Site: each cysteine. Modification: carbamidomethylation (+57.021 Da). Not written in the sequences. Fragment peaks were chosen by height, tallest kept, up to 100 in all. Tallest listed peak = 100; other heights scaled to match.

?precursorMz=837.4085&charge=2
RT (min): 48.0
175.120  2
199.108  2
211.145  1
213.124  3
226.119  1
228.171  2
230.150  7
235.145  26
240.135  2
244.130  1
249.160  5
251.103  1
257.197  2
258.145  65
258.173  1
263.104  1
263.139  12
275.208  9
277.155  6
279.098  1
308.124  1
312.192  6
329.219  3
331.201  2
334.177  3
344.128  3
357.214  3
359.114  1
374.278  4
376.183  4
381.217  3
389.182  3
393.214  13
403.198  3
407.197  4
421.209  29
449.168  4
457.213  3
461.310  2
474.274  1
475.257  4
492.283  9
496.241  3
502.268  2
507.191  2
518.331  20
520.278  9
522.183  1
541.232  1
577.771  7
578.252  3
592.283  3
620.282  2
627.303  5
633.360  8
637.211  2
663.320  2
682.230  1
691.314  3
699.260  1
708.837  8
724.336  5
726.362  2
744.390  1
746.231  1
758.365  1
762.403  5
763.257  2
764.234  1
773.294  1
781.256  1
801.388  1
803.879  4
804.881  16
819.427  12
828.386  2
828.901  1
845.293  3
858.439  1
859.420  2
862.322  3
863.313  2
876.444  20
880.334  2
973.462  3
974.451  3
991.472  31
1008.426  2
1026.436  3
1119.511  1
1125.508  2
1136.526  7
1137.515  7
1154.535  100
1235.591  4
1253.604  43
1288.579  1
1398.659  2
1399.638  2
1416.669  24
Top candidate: SGIYVYDNEDGSVKK
Posterior probability: 0.99
Elemental formula: C73H112N18O27 | Neutral mass: 1672.802 Da | Stretches of unproven order: S1-I3
What each peak is: y10 (1154.535), b3 (258.145), y11 (1253.604), y9 (991.472), b4 (421.209), internal-YV-CO (235.145), y12 (1416.669), y5 (518.331), y8 (876.444), a4 (393.214), internal-YV (263.139), b5 (520.278), a5 (492.283), y2 (275.208), y12++ (708.837), y6 (633.360), y10-H2O (1136.526), y10++ (577.771), y10-NH3 (1137.515), a3 (230.150), internal-IY (277.155), internal-IY-CO (249.160), y11++ (627.303), y7 (762.403), y3 (374.278), y11-H2O (1235.591), b4-H2O (403.198), y9-NH3 (974.451), y9++ (496.241), internal-GIY (334.177), y9-H2O (973.462), y4 (461.310), y12-NH3 (1399.638), y8-NH3 (859.420), b5-H2O (502.268), internal-VK (228.171), y12-H2O (1398.659), b3-H2O (240.135), y2-H2O (257.197), precursor-NH3++ (828.901), internal-YDNE (522.183), internal-GSV (244.130), internal-GSV-H2O (226.119), y7-H2O (744.390), internal-YVYD (541.232), y8-H2O (858.439), internal-YD (279.098), internal-YD-CO (251.103)

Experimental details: The biological source of the sample is Bombyx mori. Sample details: material: whole animal; time: pupa, day 3 post-pupation; stage: pupa. Proteolysis: trypsin. MS2 spectra: HCD, acquired on Orbitrap Exploris 480.